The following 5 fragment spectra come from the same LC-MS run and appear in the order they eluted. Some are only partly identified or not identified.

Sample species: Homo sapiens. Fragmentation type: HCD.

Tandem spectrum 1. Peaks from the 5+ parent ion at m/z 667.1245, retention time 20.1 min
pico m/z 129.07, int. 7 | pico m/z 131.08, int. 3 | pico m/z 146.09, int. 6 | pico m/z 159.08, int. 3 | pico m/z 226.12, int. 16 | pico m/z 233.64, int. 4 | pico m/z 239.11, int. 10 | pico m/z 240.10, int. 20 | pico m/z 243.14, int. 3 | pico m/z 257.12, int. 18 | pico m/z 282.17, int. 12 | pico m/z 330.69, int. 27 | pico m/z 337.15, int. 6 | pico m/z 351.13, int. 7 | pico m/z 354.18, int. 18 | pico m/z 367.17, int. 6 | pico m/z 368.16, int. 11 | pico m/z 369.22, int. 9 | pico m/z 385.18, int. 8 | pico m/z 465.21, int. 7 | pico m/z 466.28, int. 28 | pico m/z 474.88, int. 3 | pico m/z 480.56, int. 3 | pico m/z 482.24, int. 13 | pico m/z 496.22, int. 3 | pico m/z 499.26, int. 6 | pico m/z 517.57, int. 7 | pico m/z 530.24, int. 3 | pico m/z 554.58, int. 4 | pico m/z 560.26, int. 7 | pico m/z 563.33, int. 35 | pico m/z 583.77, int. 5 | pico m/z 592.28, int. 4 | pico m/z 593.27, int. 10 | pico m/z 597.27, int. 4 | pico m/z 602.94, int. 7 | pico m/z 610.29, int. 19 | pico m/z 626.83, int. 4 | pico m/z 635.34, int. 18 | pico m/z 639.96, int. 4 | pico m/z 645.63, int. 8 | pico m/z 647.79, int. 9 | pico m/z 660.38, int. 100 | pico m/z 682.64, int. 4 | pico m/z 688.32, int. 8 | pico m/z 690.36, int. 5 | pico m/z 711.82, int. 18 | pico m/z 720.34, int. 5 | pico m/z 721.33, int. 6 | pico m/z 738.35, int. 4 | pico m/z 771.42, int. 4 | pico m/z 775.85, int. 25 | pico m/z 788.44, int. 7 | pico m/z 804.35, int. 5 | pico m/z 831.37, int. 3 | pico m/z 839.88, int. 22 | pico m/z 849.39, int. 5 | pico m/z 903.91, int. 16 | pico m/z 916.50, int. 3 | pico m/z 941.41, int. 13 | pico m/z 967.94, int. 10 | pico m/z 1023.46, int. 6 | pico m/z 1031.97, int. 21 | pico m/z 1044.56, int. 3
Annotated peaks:
- 660.38: y_6
- 563.33: y_5
- 466.28: y_4
- 330.69: y_6++
- 775.85: b_13++
- 839.88: b_14++
- 1031.97: b_17++
- 610.29: internal PQQQQ
- 354.18: internal PQQ
- 257.12: internal QQ
- 711.82: b_12++
- 635.34: y_11++
- 903.91: b_15++
- 226.12: internal PQ
- 482.24: internal PQQQ
- 941.41: b_8
- 282.17: y_5++
- 967.94: b_16++
- 369.22: y_3
- 647.79: b_11++
- 645.63: b_16+++
- 688.32: b_17+++
- 385.18: internal QQQ
- 560.26: b_14+++
- 602.94: b_15+++
- 517.57: b_13+++
- 788.44: y_7
- 1023.46: b_17-NH3++
- 804.35: b_7
- 583.77: b_10++
- 738.35: internal PQQQQQ
- 233.64: y_4++
- 771.42: y_7-NH3
- 626.83: y_11-NH3++
- 831.37: b_14-NH3++
- 530.24: b_5
- 474.88: b_12+++
- 131.08: a_2
- 916.50: y_8
- 159.08: b_2
- 1044.56: y_9
Candidates:
1. SAAYHHHHPQQQQQQQQPQQQQPPPPPR (99%)
Modifications: none; Calculated monoisotopic mass: 3330.5892 Da; Mass error: -0.9 ppm; Explained intensity: 79%; Species: Homo sapiens

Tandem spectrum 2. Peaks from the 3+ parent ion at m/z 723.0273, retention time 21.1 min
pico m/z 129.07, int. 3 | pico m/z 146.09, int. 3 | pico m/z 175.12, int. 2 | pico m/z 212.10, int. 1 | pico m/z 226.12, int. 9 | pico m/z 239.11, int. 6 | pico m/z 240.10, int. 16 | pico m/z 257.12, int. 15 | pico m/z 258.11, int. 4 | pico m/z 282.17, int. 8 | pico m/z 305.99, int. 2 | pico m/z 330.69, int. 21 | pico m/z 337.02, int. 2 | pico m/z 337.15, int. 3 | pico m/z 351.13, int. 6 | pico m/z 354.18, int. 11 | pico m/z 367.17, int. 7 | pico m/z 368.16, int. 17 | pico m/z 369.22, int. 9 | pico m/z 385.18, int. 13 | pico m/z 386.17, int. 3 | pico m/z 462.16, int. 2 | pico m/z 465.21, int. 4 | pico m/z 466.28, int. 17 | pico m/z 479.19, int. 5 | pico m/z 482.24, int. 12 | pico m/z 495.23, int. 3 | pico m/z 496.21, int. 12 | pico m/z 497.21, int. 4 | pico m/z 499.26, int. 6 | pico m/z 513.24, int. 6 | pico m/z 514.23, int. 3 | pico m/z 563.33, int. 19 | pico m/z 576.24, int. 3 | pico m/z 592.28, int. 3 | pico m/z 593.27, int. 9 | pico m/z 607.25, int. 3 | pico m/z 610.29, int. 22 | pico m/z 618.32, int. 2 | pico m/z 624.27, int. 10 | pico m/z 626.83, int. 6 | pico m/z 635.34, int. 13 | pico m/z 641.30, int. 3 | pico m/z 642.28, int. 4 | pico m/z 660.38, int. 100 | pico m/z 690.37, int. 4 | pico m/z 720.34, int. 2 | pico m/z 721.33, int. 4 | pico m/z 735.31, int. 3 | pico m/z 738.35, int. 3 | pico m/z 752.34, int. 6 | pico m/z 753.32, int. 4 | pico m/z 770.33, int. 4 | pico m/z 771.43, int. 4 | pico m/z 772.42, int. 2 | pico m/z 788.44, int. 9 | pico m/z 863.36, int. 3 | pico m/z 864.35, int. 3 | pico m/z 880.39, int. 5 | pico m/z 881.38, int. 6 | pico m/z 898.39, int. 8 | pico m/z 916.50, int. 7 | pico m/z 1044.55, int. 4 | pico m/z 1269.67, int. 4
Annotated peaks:
- 660.38: y_6
- 610.29: internal PQQQQ
- 330.69: y_6++
- 563.33: y_5
- 368.16: b_3-NH3
- 466.28: y_4
- 240.10: b_2-NH3
- 257.12: b_2
- 635.34: y_11++
- 385.18: b_3
- 496.21: b_4-NH3
- 482.24: internal QQPQ
- 354.18: internal QQP
- 624.27: b_5-H2O
- 788.44: y_7
- 226.12: internal QP
- 369.22: y_3
- 898.39: b_7
- 282.17: y_5++
- 367.17: b_3-H2O
- 916.50: y_8
- 626.83: y_11-NH3++
- 239.11: b_2-H2O
- 752.34: b_6-H2O
- 881.38: b_7-NH3
- 513.24: b_4
- 880.39: b_7-H2O
- 753.32: b_6-NH3
- 1044.55: y_9
- 770.33: b_6
- 642.28: b_5
- 1269.67: y_11
- 258.11: internal QQ[+0.9840]
- 514.23: internal QQQQ[+0.9840]
- 495.23: b_4-H2O
- 175.12: y_1
Candidates:
1. QQQQQ[+0.9840]QQPQQQQPPPPPR (50%)
2. QQQQQQ[+0.9840]QPQQQQPPPPPR (45%)
Localization is not certain.
Species: Homo sapiens

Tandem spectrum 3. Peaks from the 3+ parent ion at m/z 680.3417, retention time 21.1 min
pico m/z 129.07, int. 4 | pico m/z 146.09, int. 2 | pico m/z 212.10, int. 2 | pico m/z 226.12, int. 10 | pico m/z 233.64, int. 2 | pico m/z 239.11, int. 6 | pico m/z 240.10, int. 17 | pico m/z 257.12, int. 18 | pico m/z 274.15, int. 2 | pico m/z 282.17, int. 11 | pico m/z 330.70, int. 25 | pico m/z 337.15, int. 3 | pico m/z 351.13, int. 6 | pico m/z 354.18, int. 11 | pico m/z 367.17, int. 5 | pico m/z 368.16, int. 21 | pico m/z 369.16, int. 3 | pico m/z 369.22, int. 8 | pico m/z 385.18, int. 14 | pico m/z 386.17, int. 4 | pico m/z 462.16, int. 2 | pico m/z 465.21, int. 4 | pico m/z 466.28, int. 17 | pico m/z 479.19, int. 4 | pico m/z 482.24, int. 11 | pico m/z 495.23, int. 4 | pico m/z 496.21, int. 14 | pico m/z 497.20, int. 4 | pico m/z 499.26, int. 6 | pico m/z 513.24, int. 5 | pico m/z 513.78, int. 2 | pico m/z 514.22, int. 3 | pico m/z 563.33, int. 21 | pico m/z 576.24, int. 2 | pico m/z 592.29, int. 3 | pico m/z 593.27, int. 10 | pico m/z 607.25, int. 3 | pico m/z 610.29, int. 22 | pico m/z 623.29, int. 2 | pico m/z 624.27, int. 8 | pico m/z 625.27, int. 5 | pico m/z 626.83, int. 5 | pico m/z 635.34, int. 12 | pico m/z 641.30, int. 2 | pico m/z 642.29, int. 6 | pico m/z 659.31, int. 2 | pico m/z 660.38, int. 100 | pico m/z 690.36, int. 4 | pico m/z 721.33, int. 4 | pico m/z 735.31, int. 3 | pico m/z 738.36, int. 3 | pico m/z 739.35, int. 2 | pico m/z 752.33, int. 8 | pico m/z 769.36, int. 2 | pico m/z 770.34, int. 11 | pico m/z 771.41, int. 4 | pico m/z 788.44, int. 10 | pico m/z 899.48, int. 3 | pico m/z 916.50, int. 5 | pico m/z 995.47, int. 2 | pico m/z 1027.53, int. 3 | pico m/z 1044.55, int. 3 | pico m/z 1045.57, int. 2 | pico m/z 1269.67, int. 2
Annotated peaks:
- 660.38: y_6
- 330.70: y_6++
- 610.29: internal PQQQQ
- 563.33: y_5
- 368.16: b_3-NH3
- 257.12: b_2
- 466.28: y_4
- 240.10: b_2-NH3
- 385.18: b_3
- 496.21: b_4-NH3
- 635.34: y_11++
- 354.18: internal PQQ
- 482.24: internal PQQQ
- 770.34: b_6
- 282.17: y_5++
- 226.12: internal PQ
- 788.44: y_7
- 752.33: b_6-H2O
- 369.22: y_3
- 624.27: b_5-NH3
- 239.11: b_2-H2O
- 513.24: b_4
- 367.17: b_3-H2O
- 916.50: y_8
- 626.83: y_11-NH3++
- 386.17: internal QQQ[+0.9840]
- 771.41: y_7-NH3
- 495.23: b_4-H2O
- 1044.55: y_9
- 899.48: y_8-NH3
- 1027.53: y_9-NH3
- 233.64: y_4++
- 641.30: b_5
- 623.29: b_5-H2O
- 1269.67: y_11
Candidates:
1. QQQQQQ[+0.9840]PQQQQPPPPPR (65%)
2. QQQQQ[+0.9840]QPQQQQPPPPPR (25%)
3. QQQQQQPQQQQPPPPPR with an M+1 precursor (5%)
Species: Homo sapiens

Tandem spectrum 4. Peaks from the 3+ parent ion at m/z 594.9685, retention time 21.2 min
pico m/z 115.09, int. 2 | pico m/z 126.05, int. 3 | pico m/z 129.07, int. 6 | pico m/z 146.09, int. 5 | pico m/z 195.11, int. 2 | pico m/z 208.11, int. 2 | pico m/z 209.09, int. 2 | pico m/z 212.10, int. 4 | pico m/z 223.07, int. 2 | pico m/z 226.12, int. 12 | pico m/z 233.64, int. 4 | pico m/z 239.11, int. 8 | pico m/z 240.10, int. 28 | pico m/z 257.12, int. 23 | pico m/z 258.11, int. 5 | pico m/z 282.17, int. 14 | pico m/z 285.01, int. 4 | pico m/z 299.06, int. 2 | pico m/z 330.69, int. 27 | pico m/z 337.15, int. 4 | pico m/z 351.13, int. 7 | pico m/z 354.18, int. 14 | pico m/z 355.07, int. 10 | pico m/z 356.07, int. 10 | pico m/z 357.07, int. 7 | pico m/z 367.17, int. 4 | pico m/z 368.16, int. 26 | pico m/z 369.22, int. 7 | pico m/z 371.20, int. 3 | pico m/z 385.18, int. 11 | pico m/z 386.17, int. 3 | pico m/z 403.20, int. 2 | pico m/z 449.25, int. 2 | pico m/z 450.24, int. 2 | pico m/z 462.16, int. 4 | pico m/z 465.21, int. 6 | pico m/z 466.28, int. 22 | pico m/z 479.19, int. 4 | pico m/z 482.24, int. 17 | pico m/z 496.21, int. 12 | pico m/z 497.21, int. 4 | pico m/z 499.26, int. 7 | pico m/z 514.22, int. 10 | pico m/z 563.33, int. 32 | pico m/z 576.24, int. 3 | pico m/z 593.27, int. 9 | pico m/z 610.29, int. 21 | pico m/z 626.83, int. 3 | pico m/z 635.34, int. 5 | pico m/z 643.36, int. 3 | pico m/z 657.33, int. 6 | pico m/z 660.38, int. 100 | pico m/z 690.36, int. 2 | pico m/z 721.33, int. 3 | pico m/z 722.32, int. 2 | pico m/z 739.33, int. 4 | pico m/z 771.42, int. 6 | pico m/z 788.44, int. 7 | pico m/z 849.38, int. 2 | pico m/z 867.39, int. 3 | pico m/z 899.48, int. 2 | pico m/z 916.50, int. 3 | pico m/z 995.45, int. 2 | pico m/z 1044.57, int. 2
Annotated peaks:
- 660.38: y_6
- 563.33: y_5
- 240.10: b_2-NH3
- 330.69: y_6++
- 368.16: b_3-NH3
- 257.12: b_2
- 466.28: y_4
- 610.29: internal PQQQQ
- 482.24: internal PQQQ
- 282.17: y_5++
- 354.18: internal PQQ
- 496.21: b_4-H2O
- 226.12: internal PQ
- 385.18: b_3
- 514.22: b_4
- 593.27: b_5-H2O
- 239.11: b_2-H2O
- 369.22: y_3
- 788.44: y_7
- 771.42: y_7-NH3
- 635.34: y_11++
- 258.11: internal QQ[+0.9840]
- 233.64: y_4++
- 739.33: b_6
- 367.17: b_3-H2O
- 721.33: b_6-H2O
- 867.39: b_7
- 386.17: internal QQQ[+0.9840]
- 626.83: y_11-NH3++
- 916.50: y_8
- 643.36: y_6-NH3
- 899.48: y_8-NH3
- 449.25: y_4-NH3
- 849.38: b_7-H2O
- 995.45: b_8
- 195.11: internal PP
- 722.32: b_6-NH3
- 450.24: y_8-NH3++
Candidates:
1. QQQQ[+0.9840]PQQQQPPPPPR (95%)
Modifications: deamidation on Q4; Calculated monoisotopic mass: 1781.8809 Da; Mass error: +1.6 ppm; Explained intensity: 80%; Species: Homo sapiens

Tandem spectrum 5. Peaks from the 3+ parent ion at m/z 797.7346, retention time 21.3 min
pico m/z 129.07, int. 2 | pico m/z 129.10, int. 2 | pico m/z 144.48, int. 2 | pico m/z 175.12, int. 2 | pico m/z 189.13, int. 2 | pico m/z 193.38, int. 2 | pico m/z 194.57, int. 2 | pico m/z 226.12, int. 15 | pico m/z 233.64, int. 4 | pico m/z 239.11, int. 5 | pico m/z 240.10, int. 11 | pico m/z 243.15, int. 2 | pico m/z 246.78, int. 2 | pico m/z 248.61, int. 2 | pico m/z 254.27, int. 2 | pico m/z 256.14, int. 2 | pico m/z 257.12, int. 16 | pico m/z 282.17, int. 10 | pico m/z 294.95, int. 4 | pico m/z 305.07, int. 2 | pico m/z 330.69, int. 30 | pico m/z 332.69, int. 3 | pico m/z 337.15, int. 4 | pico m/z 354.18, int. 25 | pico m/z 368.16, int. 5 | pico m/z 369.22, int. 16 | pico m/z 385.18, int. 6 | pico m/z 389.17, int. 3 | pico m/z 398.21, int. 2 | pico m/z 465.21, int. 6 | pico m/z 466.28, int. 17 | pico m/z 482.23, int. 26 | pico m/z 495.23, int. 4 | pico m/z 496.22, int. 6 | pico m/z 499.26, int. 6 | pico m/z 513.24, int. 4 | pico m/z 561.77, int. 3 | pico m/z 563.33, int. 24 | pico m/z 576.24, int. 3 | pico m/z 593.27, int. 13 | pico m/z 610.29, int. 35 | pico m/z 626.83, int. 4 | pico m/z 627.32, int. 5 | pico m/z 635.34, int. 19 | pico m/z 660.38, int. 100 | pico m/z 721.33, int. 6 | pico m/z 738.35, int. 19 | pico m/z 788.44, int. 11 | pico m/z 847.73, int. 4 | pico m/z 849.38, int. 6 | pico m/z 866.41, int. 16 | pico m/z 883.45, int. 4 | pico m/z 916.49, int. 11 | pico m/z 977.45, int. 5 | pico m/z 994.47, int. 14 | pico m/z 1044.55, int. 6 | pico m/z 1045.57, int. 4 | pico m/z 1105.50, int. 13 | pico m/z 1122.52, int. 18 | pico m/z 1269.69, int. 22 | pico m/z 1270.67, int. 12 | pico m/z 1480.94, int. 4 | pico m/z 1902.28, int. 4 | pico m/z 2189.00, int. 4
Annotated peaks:
- 660.38: y_6
- 610.29: b_5
- 330.69: y_6++
- 482.23: b_4
- 354.18: b_3
- 563.33: y_5
- 635.34: y_11++
- 738.35: b_6
- 1122.52: b_9
- 466.28: y_4
- 257.12: internal QQ
- 866.41: b_7
- 369.22: y_3
- 226.12: b_2
- 994.47: b_8
- 593.27: b_5-NH3
- 1105.50: b_9-NH3
- 916.49: y_8
- 788.44: y_7
- 282.17: y_5++
- 465.21: b_4-NH3
- 1044.55: y_9
- 849.38: b_7-NH3
- 721.33: b_6-NH3
- 385.18: internal QQQ
- 627.32: y_11-NH3++ M+1
- 977.45: b_8-NH3
- 513.24: internal QQQQ
- 233.64: y_4++
- 626.83: y_11-NH3++
- 337.15: b_3-NH3
- 175.12: y_1
Candidates:
1. PQQQQQQQQPQQQQPPPPPR (99%)
Modifications: none; Calculated monoisotopic mass: 2390.1840 Da; Mass error: -0.8 ppm; Explained intensity: 78%; Species: Homo sapiens